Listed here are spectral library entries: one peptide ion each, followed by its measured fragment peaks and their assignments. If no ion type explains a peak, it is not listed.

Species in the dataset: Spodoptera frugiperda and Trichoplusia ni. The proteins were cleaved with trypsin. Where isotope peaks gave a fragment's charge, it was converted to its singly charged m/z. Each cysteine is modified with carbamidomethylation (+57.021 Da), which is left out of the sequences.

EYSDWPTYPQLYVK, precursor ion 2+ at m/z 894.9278
1496.741; 54 y12
1409.721; 21 y11
1294.685; 111 y10
1276.667; 12 y10-H2O
1108.605; 999 y9
1090.595; 48 y9-H2O
1011.552; 110 y8
910.506; 138 y7
747.442; 490 y6
700.367; 88 int PTYPQL
681.251; 48 b5
663.243; 55 b5-H2O
653.257; 73 a5
601.336; 81 int PQLYV
587.283; 44 int PTYPQ
522.328; 65 y4
502.267; 127 int YPQL
495.173; 63 b4
477.162; 62 b4-H2O
409.245; 60 y3
366.129; 28 int YSD
362.132; 66 b3-H2O
348.119; 17 int YSD-H2O
339.203; 113 int PQL
302.114; 26 int DW
293.114; 71 b2
275.103; 102 b2-H2O
274.119; 22 int DW-CO
265.119; 206 a2
246.182; 32 y2
226.119; 69 int PQ
203.067; 32 int SD
199.108; 20 int PT
181.098; 15 int PT-H2O
171.113; 11 int PT-CO
159.092; 191 Imm-W
147.113; 30 y1
136.076; 52 Imm-Y
130.086; 10 y1-NH3
Confidence: 0.99